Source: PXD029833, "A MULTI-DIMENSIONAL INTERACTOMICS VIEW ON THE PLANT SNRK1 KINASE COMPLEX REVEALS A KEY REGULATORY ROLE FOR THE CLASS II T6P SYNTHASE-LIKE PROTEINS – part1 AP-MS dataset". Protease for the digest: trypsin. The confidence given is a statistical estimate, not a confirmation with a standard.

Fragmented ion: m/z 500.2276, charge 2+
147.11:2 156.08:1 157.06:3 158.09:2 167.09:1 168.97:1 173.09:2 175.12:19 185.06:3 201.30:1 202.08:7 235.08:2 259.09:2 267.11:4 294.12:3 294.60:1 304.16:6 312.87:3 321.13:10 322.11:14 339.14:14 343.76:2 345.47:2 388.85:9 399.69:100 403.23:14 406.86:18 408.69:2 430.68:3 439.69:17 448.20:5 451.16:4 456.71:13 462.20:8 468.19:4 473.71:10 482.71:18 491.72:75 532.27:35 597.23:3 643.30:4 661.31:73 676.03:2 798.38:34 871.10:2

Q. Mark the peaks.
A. 175.12: y1; 304.16: y2; 403.23: y3; 532.27: y4; 661.31: y5; 798.38: y6; 399.69: y6++; 456.71: y7++; 202.08: b2; 339.14: b3; 468.19: b4; 597.23: b5; 158.09: y1-NH3; 643.30: y5-H2O; 448.20: y7-NH3++; 185.06: b2-NH3; 321.13: b3-H2O; 322.11: b3-NH3; 451.16: b4-NH3; 491.72: precursor-NH3++; 259.09: internal EE; 267.11: internal HE

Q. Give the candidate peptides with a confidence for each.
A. SNHEEVER
Estimated confidence: 0.99

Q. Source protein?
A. Splicing factor SF3a60 homolog (ATO, Q9FG01), residues 11 to 18 (shared; other genes: 1).